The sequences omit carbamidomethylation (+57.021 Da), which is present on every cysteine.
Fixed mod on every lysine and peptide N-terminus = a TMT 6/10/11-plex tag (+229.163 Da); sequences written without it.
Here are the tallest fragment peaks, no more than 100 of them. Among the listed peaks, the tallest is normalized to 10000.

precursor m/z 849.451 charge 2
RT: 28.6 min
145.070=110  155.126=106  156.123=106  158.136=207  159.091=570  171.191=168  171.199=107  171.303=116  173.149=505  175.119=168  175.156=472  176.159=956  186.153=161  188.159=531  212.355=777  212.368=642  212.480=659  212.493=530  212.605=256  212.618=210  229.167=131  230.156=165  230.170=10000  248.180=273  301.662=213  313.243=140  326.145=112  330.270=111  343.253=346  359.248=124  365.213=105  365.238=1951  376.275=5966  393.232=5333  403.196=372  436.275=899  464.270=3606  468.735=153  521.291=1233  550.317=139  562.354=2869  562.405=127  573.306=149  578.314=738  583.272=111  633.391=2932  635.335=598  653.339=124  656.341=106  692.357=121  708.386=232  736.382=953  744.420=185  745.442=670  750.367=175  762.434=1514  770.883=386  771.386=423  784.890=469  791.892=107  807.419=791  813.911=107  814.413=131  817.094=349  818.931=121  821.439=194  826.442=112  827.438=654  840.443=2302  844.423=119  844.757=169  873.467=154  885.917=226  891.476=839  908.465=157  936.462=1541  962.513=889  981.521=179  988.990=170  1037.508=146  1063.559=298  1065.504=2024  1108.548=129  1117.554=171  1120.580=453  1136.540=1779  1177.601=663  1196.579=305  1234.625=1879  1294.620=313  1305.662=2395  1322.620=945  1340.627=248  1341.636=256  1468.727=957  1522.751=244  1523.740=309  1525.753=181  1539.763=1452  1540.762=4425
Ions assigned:
376.275	y1+
562.354	y2+
633.391	y3+
762.434	y4+
891.476	y5+
962.513	y6+
1063.559	y7+
1120.580	y8+
1177.601	y9+
1234.625	y10+
1305.662	y11+
653.339	y11++
393.232	b1+
464.270	b2+
521.291	b3+
578.314	b4+
635.335	b5+
736.382	b6+
807.419	b7+
936.462	b8+
1065.504	b9+
1136.540	b10+
1322.620	b11+
359.248	y1-NH3+
744.420	y4-H2O+
873.467	y5-H2O+
365.238	a1+
436.275	a2+
550.317	a4+
708.386	a6+
908.465	a8+
1037.508	a9+
1108.548	a10+
1294.620	a11+
840.443	p-H2O++
159.091	imm W
230.170	cleaved tag
Peptide call: YAGGGTAEEAWK (secure)
Mods: only the fixed ones | Theoretical neutral mass: 1696.8826 Da | Intensity explained: 72% | Bonds covered: 11 of 11 | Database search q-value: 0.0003 | Residues whose order the peaks leave open: none

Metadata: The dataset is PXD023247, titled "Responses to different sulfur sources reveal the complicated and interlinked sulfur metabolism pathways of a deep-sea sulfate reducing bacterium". Biological source: Oceanidesulfovibrio marinus. Recorded for this sample: run type: fraction series; strain: CS1; material: cells. The enzyme used for digestion was trypsin. Instrument used: Q Exactive Plus. Fragmentation used: HCD.